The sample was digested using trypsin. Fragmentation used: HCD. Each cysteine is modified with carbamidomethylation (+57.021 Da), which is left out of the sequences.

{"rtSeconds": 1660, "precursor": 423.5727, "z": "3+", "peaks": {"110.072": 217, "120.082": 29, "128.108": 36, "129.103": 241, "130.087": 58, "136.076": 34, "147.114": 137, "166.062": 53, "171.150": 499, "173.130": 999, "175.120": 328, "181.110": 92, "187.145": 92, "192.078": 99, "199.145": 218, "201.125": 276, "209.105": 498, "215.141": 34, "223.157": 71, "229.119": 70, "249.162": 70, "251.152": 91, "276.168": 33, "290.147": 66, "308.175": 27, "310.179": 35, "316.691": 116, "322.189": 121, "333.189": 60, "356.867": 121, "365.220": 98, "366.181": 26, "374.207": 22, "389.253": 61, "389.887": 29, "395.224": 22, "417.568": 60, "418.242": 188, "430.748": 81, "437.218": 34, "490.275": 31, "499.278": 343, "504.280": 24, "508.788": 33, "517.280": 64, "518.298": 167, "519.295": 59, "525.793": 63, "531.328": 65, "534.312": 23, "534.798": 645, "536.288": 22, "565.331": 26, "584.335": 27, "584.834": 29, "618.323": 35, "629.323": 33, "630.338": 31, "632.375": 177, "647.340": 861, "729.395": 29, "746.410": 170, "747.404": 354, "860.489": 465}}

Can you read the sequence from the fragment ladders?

The precursor has m/z 423.5727 and charge 3+, which gives a neutral mass of 1267.696 Da.

Reading from the C-terminal end, the y series starts at water plus a proton (19.018):
y1 175.120: +156.102 = R
y2 290.147: +115.027 = D
y3 418.242: +128.095 = K
y4 531.328: +113.086 = L/I
y5 632.375: +101.047 = T
y6 747.404: +115.029 = perhaps D
y7 860.489: +113.085 = L/I
Interval from the last y ion to the full peptide (MH+): 408.21 = a gap, not read here

So far the sequence reads [408.21]L[115.029]TLKDR, with masses in place of the unread parts. Each L may be isoleucine.

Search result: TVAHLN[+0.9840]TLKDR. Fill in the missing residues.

408.21 Da is TVAH, whose residues add up to 408.212.
115.029 Da is N[+0.9840], whose residues add up to 115.027.
Whole peptide: calculated 1267.688 Da, measured 1267.696.

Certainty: 0.99
Matched peaks:
- H immonium, 110.072
- a2, 173.130
- y1, 175.120
- AH-28 internal, 181.110
- TL-28 internal, 187.145
- b2, 201.125
- AH internal, 209.105
- TL internal, 215.141
- HL-28 internal, 223.157
- LN[+0.9840] internal, 229.119
- HL internal, 251.152
- y2, 290.147
- y5-17^2, 308.175
- y5^2, 316.691
- AHL internal, 322.189
- y8^3, 333.189
- y9^3, 356.867
- HLN[+0.9840] internal, 366.181
- y6^2, 374.207
- y10^3, 389.887
- p-18^3, 417.568
- y3, 418.242
- y7^2, 430.748
- AHLN[+0.9840] internal, 437.218
- y8-18^2, 490.275
- y8^2, 499.278
- y9-18^2, 525.793
- y4, 531.328
- y9^2, 534.798
- y10^2, 584.335
- y10^2 M+1, 584.834
- y5, 632.375
- y6-18, 729.395
- y6, 747.404
- y7, 860.489